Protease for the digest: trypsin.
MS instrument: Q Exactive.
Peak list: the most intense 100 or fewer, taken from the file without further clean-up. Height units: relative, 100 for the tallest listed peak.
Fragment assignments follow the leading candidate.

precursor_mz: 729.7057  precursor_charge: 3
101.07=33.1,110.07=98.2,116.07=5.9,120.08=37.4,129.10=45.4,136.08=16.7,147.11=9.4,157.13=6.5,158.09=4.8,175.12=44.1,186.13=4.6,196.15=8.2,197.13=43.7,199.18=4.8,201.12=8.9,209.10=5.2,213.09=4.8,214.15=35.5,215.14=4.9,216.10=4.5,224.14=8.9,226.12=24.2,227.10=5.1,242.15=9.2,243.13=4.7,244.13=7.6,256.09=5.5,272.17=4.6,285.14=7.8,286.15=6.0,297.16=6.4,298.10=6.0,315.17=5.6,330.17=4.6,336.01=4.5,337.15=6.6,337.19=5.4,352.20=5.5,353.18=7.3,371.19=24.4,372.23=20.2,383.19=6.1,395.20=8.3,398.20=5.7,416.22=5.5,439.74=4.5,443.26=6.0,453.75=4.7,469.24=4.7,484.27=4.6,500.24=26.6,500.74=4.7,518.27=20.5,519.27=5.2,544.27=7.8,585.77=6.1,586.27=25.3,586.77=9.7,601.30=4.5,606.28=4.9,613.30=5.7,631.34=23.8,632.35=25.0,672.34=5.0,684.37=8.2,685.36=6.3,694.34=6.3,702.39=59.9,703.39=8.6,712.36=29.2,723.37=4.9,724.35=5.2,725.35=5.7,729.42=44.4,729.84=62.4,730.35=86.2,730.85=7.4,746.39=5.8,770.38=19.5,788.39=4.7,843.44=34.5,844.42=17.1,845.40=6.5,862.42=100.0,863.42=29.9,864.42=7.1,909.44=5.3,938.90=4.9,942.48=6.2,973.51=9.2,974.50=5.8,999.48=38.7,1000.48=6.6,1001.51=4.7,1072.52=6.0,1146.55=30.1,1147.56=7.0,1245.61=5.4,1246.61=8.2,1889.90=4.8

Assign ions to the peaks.
y1 +R at 175.12; y4 +SQQ at 518.27; y5 +L at 631.34; y6 +A at 702.39; y7 +C[Carbamidomethyl] at 862.42; y8 +H at 999.48; y8²⁺ at 500.24; y9 +F at 1146.55; y10 +V at 1245.61; y12²⁺ +TV at 723.37; y15²⁺ +DKE at 909.44; b2 +QL at 242.15; b7 at 843.44; b8 +V at 942.48; y1-NH3 at 158.09; y2-NH3 at 286.15; y6-H2O at 684.37; y6-NH3 at 685.36; y7-H2O at 844.42; y7-NH3 at 845.40; b2-H2O at 224.14; b3-H2O at 352.20; b3-NH3 at 353.18; b6-H2O at 724.35; b6-NH3 at 725.35; b13-NH3²⁺ at 770.38; a1 at 101.07; a2 at 214.15; internal-TV at 201.12; internal-SQ at 216.10; internal-DK at 244.13; internal-FH at 285.14; internal-HC[Carbamidomethyl] at 298.10; internal-ETV at 330.17; H immonium at 110.07; F immonium at 120.08; y8²⁺+i at 500.74; y6+i at 703.39; y8+i at 1000.48; y9+i at 1147.56; y10+i at 1246.61

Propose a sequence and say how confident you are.
QLQDKETVVFHC[Carbamidomethyl]ALSQQR
ID confidence: 99%
Next best: none found

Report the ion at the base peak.
The ion at m/z 862.42 is y7, corresponding to the last 7 residues (CALSQQR), charge 1+.

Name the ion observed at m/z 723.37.
The m/z 723.37 peak is y12²⁺, meaning the last 12 residues (TVVFHCALSQQR), charge 2+.

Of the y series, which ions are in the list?
y1, y4, y5, y6, y7, y8, y9, y10, y12 and y15.

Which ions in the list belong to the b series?
b2, b7 and b8.